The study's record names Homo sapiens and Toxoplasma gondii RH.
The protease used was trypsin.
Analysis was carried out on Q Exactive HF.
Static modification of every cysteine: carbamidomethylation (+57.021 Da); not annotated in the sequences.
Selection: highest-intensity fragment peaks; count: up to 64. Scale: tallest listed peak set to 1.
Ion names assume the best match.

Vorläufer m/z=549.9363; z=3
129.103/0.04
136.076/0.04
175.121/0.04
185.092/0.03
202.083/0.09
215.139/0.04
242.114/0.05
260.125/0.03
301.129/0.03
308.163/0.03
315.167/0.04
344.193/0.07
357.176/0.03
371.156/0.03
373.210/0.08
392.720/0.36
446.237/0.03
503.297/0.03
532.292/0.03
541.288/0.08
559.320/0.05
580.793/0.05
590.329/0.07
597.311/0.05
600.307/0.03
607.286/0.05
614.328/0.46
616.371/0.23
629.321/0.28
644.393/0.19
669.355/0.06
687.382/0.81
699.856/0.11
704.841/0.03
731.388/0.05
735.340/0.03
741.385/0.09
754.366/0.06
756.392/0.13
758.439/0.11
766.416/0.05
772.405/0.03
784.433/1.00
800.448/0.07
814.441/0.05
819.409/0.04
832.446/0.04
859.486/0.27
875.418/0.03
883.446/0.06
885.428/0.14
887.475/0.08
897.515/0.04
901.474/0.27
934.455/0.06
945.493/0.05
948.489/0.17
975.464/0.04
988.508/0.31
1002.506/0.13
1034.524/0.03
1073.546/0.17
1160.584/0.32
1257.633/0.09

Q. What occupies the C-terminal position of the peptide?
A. Lysine [K].

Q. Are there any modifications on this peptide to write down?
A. The answer is no.

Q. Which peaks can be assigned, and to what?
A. 373.21 -> y3, 344.19 -> y6²⁺, 800.45 -> y7, 887.48 -> y8, 1002.51 -> y9, 1073.55 -> y10, 1160.58 -> y11, 580.79 -> y11²⁺, 1257.63 -> y12, 629.32 -> y12²⁺, 260.13 -> b3, 129.10 -> y1-H2O, 669.36 -> y6-H2O, 185.09 -> b2-H2O, 242.11 -> b3-H2O

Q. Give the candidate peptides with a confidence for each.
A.
  TTGMPSADSLGEKPEK: 0.99
Further peaks fit a co-eluting peptide: SNLPPSSIAGR, charge 2, m/z 549.80; its peaks: 202.08 -> b2, 315.17 -> b3, 503.30 -> y5, 590.33 -> y6, 687.38 -> y7, 784.43 -> y8, 897.52 -> y9